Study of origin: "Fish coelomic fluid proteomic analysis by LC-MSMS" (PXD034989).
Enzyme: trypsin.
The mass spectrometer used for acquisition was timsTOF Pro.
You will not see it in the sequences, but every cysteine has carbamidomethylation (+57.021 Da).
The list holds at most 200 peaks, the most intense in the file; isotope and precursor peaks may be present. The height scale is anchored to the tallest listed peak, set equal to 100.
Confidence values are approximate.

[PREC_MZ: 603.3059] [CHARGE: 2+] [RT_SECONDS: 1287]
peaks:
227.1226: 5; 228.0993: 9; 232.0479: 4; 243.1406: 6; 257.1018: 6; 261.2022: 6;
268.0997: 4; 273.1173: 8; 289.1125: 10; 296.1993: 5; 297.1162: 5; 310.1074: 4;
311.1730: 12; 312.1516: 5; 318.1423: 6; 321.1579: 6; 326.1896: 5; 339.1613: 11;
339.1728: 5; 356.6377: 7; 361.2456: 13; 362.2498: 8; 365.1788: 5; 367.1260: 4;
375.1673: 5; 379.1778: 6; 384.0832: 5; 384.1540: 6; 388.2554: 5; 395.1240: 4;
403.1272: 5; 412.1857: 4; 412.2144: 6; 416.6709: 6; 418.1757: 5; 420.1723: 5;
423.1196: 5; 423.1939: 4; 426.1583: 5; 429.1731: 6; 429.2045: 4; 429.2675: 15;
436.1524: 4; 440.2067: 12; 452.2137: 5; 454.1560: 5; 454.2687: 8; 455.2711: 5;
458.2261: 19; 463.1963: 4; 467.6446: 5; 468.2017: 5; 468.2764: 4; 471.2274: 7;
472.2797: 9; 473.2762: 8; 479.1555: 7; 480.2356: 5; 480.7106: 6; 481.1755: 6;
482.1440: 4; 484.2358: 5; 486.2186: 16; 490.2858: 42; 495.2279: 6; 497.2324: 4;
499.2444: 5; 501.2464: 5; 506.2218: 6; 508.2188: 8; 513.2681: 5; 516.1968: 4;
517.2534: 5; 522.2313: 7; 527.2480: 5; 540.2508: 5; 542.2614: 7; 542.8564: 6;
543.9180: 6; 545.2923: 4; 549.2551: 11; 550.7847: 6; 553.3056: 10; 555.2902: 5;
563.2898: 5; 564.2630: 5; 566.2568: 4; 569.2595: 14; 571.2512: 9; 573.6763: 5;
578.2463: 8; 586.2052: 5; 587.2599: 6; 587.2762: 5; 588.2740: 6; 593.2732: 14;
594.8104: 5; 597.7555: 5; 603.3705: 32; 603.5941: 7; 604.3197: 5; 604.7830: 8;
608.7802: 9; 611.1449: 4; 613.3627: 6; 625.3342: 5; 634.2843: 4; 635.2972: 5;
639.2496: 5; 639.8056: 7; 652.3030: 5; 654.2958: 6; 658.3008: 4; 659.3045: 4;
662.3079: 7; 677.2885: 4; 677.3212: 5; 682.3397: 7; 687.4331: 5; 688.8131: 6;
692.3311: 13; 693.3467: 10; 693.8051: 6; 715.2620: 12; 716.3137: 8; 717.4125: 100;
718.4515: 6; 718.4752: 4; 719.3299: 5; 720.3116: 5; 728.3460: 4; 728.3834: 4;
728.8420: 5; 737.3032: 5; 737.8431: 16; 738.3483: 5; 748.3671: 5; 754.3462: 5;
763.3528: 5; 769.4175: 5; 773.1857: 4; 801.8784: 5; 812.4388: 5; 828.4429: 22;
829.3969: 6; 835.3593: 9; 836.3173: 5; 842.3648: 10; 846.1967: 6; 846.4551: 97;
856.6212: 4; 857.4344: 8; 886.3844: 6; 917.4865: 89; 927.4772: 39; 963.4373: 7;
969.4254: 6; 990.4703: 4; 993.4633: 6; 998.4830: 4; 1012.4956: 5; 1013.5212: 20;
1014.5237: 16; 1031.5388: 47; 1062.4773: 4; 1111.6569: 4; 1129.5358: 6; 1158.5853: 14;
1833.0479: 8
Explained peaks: internal SNA (273.1173), b3 (289.1125), y3 (361.2456), internal NAEN (429.1731), internal NIET (458.2261), y4-H2O (472.2797), internal ENIE (486.2186), y4 (490.2858), y10-H2O 2+ (550.7847), b6-NH3 (586.2052), b7 (716.3137), y6 (717.4125), y7-H2O (828.4429), y7 (846.4551), y8 (917.4865), y9-H2O (1013.5212), y9-H2O 13C (1014.5237), y9 (1031.5388)
Candidate sequences: {"SSNAENIETIK": "high, 99%"}
Modified residues: none | Calculated monoisotopic mass: 1204.5935 Da | Explained intensity: 35% | Bond coverage: 6 of 10 | Residues the ladder does not order: N6-I7, T9-K11